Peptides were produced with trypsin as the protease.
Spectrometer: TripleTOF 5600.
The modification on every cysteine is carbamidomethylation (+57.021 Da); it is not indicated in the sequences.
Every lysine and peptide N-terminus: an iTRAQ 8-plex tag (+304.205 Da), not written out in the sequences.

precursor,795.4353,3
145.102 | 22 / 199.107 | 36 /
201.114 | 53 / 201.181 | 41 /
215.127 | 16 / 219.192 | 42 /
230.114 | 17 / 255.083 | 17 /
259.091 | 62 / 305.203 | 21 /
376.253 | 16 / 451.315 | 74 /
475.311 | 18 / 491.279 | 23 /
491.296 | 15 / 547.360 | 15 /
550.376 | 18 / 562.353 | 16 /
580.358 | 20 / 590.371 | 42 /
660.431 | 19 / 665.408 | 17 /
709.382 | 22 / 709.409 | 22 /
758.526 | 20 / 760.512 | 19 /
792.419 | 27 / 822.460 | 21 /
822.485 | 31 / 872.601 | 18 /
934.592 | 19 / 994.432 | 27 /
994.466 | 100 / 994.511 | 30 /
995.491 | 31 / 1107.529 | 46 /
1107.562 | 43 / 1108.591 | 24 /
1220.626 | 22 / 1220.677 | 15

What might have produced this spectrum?
  WVSDSDIITQILEEK: 0.99

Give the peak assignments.
b6 = 994.466, y1 = 451.315, b7 = 1107.562, b2 = 590.371, y4 = 822.485, b4 = 792.419, b8 = 1220.626, y3 = 709.409, y2 = 580.358, y2-H2O = 562.353, b1 = 491.296

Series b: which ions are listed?
b1, b2, b4, b6, b7 and b8.

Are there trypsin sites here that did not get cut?
No missed sites.